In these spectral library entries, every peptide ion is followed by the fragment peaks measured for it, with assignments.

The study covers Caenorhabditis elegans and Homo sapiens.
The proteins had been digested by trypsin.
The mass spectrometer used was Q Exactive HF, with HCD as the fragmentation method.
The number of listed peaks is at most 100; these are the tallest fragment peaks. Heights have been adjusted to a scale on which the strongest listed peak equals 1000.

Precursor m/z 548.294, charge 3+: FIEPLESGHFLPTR
- 1253.6398 (27);
- 1156.6162 (83) = y10;
- 1043.5295 (147) = y9;
- 1026.5128 (27) = y9-NH3;
- 1025.5161 (23) = y9-H2O;
- 971.8380 (21);
- 914.4840 (186) = y8;
- 879.3973 (30);
- 827.4492 (90) = y7;
- 784.4106 (23);
- 781.4605 (41);
- 770.4339 (81) = y6;
- 749.1748 (21);
- 732.3365 (45);
- 704.3332 (24);
- 682.8542 (94) = y12-H2O 2+;
- 671.3197 (40);
- 668.3651 (21);
- 666.4357 (37);
- 633.3728 (199) = y5;
- 627.3350 (136) = y11 2+;
- 621.2944 (34);
- 618.8328 (32) = y11-NH3 2+;
- 618.3308 (25) = y11-H2O 2+;
- 593.3053 (21);
- 578.8090 (100) = y10 2+;
- 542.2786 (23) = precursor-H2O 3+;
- 522.2657 (68) = y9 2+;
- 513.2631 (82) = y9-H2O 2+;
- 504.2534 (19);
- 486.3062 (147) = y4;
- 457.7480 (100) = y8 2+;
- 434.2216 (18);
- 429.1842 (20);
- 414.2330 (19) = y7 2+;
- 393.1449 (21);
- 390.2021 (29) = b3;
- 385.7186 (47) = y6 2+;
- 383.1692 (23);
- 373.2198 (301) = y3;
- 373.1707 (27);
- 356.1934 (52) = y3-NH3;
- 342.1578 (22) = internal GHF;
- 340.1858 (45) = internal IEP;
- 326.1708 (22);
- 322.1766 (24) = internal IEP-H2O;
- 302.7094 (25);
- 294.1810 (45);
- 288.1710 (54);
- 286.1536 (33);
- 282.1185 (27) = internal SGH;
- 277.1193 (19);
- 276.1678 (22) = y2;
- 272.1729 (30);
- 261.1602 (185) = b2;
- 258.1467 (23);
- 243.1339 (81) = internal IE;
- 242.1482 (20);
- 233.1648 (787) = a2;
- 230.1495 (22);
- 229.1187 (25);
- 228.1344 (19);
- 227.1035 (20) = internal EP;
- 225.1225 (21) = internal IE-H2O;
- 216.1376 (28);
- 215.1386 (73) = internal IE-CO;
- 211.1440 (125) = internal PL;
- 210.0609 (33);
- 209.0925 (57) = internal EP-H2O;
- 201.1233 (69);
- 201.0664 (22);
- 199.1807 (19);
- 199.1078 (59) = internal PT;
- 199.0712 (24);
- 197.1292 (19);
- 195.0876 (22) = internal GH;
- 187.1440 (30);
- 187.1080 (18);
- 185.1655 (22);
- 184.0735 (22);
- 183.1496 (231) = internal PL-CO;
- 183.1122 (30);
- 181.0972 (88) = internal PT-H2O;
- 175.1193 (178) = y1;
- 175.0864 (44);
- 173.1284 (47);
- 173.0702 (26);
- 169.0971 (27);
- 158.0927 (36) = y1-NH3;
- 157.1335 (22);
- 147.1129 (112);
- 143.1184 (23);
- 136.0759 (92);
- 130.0859 (78);
- 130.0653 (18);
- 129.1026 (107);
- 129.0657 (20);
- 120.0810 (1000) = Imm-F;
- 115.9443 (19);
- 115.0870 (21)
Assignment confidence: near certain, 99%

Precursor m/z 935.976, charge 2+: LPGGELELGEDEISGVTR
- 1660.8014 (391) = y16;
- 1603.7764 (83) = y15;
- 1546.7549 (54) = y14;
- 1417.7147 (343) = y13;
- 1377.6600 (46);
- 1320.6447 (71);
- 1305.6088 (95);
- 1304.6349 (484) = y12;
- 1286.6149 (82) = y12-H2O;
- 1240.6041 (77);
- 1239.5765 (59) = b12;
- 1175.5901 (650) = y11;
- 1139.5518 (45);
- 1110.5123 (58);
- 1062.5081 (1000) = y10;
- 1051.4056 (96);
- 1040.4958 (99);
- 1033.4987 (62);
- 1005.4878 (163) = y9;
- 989.3600 (54);
- 981.4717 (45);
- 948.3914 (46);
- 941.4310 (58);
- 926.9521 (45);
- 922.4097 (57);
- 903.9058 (52);
- 882.4152 (60);
- 879.4324 (603) = y17 2+;
- 876.4435 (210) = y8;
- 870.4302 (120) = y17-H2O 2+;
- 812.3859 (75);
- 809.4374 (61) = b8;
- 761.4201 (223) = y7;
- 696.3580 (253) = b7;
- 676.3522 (49);
- 668.3690 (132);
- 632.3770 (94) = y6;
- 585.2368 (90);
- 583.2747 (265) = internal PGGELE;
- 567.3118 (84) = b6;
- 565.2567 (85);
- 563.2697 (74);
- 562.2700 (60);
- 555.2751 (65);
- 539.3236 (156);
- 537.2672 (58);
- 520.2761 (79);
- 519.2907 (179) = y5;
- 502.2286 (56);
- 489.2677 (45);
- 475.2215 (57);
- 474.2331 (139);
- 472.1496 (119);
- 457.2085 (416);
- 454.2297 (376) = b5;
- 436.2179 (86) = b5-H2O;
- 432.2548 (87) = y4;
- 426.2343 (131) = a5;
- 374.2359 (57);
- 357.1761 (63) = internal GGEL;
- 355.1975 (80);
- 351.2051 (114);
- 341.1449 (468) = internal PGGE;
- 339.1663 (62);
- 325.1866 (61) = b4;
- 323.1350 (91);
- 313.1504 (82);
- 311.1726 (52);
- 300.1554 (80) = internal GEL;
- 295.1407 (81);
- 285.1339 (140);
- 276.1662 (87) = y2;
- 268.1651 (72) = b3;
- 260.1974 (44);
- 257.1396 (135);
- 244.1655 (272);
- 244.0930 (138) = internal GGE;
- 243.1336 (118) = internal EL;
- 230.0777 (84);
- 229.1194 (70);
- 228.1345 (51);
- 215.1393 (66) = internal EL-CO;
- 213.0865 (66);
- 212.1029 (173) = internal PGG;
- 211.1444 (136) = b2;
- 205.0981 (47);
- 204.1343 (53);
- 201.1233 (81) = internal IS;
- 200.1389 (46);
- 197.1282 (69);
- 187.0711 (61) = internal GE;
- 184.1077 (44);
- 183.1496 (233) = a2;
- 175.1193 (227) = y1;
- 159.0914 (45);
- 155.0819 (95) = internal PG;
- 147.1131 (170);
- 136.0759 (178);
- 130.0862 (100);
- 129.1025 (160)
Assignment confidence: near certain, 99%